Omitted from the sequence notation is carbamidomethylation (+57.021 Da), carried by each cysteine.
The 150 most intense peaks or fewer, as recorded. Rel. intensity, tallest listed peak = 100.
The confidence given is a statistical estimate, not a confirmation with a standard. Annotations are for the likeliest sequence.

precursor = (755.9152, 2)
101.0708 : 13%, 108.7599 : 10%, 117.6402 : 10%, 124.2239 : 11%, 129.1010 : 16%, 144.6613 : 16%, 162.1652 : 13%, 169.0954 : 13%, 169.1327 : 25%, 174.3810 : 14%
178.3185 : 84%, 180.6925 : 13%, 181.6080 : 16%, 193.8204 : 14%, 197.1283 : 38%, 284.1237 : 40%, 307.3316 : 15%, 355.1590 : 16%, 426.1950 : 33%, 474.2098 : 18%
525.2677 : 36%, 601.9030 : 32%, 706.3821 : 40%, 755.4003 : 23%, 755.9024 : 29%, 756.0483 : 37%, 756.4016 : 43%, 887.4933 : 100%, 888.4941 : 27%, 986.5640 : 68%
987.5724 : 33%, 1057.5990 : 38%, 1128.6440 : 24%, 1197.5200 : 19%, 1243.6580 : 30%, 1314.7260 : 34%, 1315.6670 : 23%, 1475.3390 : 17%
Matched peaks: 887.4933 [y9+]; 986.5640 [y10+ +V]; 1057.5990 [y11+ +A]; 1128.6440 [y12+ +A]; 1243.6580 [y13+ +D]; 706.3821 [y15++ +PA]; 197.1283 [b2+ +VP]; 525.2677 [b6+]; 169.1327 [a2+]; 169.0954 [int(PA)]; 284.1237 [int(PAD)]; 355.1590 [int(PADA)]; 888.4941 [y9+ M+1]; 987.5724 [y10+ M+1]
Candidate sequences: {"VPADAAVTSTVGIGPR": 0.90}
Elemental formula: C65H111N19O22 | Calculated monoisotopic mass: 1509.8151 Da | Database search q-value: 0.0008 | Precursor neutral mass: 1509.816 Da | Residues the ladder does not order: T8-R16

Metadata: For digestion, trypsin was used. MS used: Orbitrap Fusion Lumos.